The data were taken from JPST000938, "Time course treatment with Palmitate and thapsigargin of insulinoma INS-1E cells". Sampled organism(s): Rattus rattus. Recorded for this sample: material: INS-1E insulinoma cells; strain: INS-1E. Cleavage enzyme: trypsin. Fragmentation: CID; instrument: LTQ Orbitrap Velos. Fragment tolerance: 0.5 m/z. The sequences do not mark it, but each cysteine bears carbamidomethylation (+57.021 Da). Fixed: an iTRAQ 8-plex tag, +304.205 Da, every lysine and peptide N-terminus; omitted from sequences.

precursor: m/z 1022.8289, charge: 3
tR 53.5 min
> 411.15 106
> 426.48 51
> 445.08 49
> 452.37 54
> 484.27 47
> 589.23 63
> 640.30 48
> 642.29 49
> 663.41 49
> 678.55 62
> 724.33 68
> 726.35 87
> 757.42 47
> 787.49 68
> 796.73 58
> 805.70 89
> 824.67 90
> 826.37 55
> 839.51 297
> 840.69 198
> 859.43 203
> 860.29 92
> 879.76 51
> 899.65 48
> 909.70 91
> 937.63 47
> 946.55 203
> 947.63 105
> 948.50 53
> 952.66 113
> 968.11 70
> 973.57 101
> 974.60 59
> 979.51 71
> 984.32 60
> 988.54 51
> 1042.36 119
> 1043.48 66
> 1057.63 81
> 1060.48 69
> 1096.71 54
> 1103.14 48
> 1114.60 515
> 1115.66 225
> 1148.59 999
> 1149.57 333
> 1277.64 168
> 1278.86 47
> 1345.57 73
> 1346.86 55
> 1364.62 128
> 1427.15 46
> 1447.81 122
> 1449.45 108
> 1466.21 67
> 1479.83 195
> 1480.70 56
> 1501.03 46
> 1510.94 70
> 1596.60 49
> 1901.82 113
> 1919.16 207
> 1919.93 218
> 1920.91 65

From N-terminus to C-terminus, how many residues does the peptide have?
24 amino acid residues.

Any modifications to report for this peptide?
Yes, this peptide has oxidation on M1.

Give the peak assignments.
- 724.33: y6
- 839.51: y7 +D
- 952.66: y8 +L
- 1148.59: y10 +PV
- 1277.64: y11 +E
- 1364.62: y12 +S
- 1479.83: y13 +D
- 452.37: b1 +M[+15.9949]
- 859.43: b4 +LFF
- 946.55: b5 +S
- 968.11: y17-H2O(2+)
- 1901.82: b14-NH3
- 1114.60: b7 or b17(2+)
- 840.69: y7 iso1
- 860.29: b4 iso1
- 947.63: b5 iso1
- 1149.57: y10 iso1
- 1480.70: y13 iso1

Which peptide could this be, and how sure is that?
M[+15.9949]LFFSPAPDNFDSEPVLDSFDLSR
Confidence: 99%

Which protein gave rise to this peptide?
Selenocysteine-specific elongation factor (Eefsec, A0A8I6AN39, Rattus norvegicus), residues 334 to 357.

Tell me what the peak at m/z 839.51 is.
The signal at m/z 839.51 is annotated y7: the last 7 residues (DSFDLSR), charge 1+.

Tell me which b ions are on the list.
b1, b4 and b5.